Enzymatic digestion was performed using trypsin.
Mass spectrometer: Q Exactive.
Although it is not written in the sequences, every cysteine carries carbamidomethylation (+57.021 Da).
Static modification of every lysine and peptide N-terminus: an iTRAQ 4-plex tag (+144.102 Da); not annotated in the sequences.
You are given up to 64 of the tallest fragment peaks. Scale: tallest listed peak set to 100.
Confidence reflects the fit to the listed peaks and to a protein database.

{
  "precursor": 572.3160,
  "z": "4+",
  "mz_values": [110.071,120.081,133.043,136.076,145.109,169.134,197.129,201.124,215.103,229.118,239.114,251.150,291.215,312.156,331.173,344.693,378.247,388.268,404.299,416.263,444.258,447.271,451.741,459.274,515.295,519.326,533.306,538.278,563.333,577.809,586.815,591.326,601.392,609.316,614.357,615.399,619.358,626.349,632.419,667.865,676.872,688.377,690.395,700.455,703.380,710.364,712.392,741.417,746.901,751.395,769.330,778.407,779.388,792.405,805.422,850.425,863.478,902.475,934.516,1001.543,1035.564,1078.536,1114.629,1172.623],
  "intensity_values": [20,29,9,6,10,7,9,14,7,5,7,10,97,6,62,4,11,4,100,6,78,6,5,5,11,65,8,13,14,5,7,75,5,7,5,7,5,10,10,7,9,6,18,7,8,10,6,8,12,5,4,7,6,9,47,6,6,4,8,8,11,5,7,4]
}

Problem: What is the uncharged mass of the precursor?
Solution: 2285.235 Da [(m/z − 1.00728) × 4].

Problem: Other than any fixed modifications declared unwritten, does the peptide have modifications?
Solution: No, there is none to report.

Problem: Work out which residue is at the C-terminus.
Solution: K, that is, lysine.

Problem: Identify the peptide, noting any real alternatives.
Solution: ADIFVDPVLHTACALDIK
Probability correct: 0.99

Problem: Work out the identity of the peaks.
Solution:
m/z 110.071: H immonium
m/z 120.081: F immonium
m/z 133.043: C(cam) immonium
m/z 145.109: cleaved tag
m/z 169.134: int. PV-CO
m/z 197.129: int. PV
m/z 201.124: int. DI-CO
m/z 215.103: int. VD
m/z 229.118: int. DI
m/z 239.114: int. HT
m/z 251.150: int. LH
m/z 291.215: y1+
m/z 312.156: int. VDP
m/z 331.173: b2+
m/z 404.299: y2+
m/z 416.263: a3+
m/z 444.258: b3+
m/z 447.271: int. PVLH
m/z 519.326: y3+
m/z 563.333: a4+
m/z 577.809: y9-H2O++
m/z 586.815: y9++
m/z 591.326: b4+
m/z 619.358: int. PVLHTA
m/z 626.349: b10++
m/z 667.865: b11-H2O++
m/z 676.872: b11++
m/z 690.395: b5+
m/z 703.380: b12-H2O++
m/z 712.392: b12++
m/z 741.417: y12++
m/z 792.405: b13++
m/z 805.422: b6+
m/z 863.478: y6+
m/z 902.475: b7+
m/z 934.516: y7+
m/z 1001.543: b8+
m/z 1035.564: y8+
m/z 1114.629: b9+
m/z 1172.623: y9+

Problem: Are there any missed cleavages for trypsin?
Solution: No site was missed.

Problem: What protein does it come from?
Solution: Golgi apparatus protein 1 (Glg1, Q61543), residues 1055 to 1072.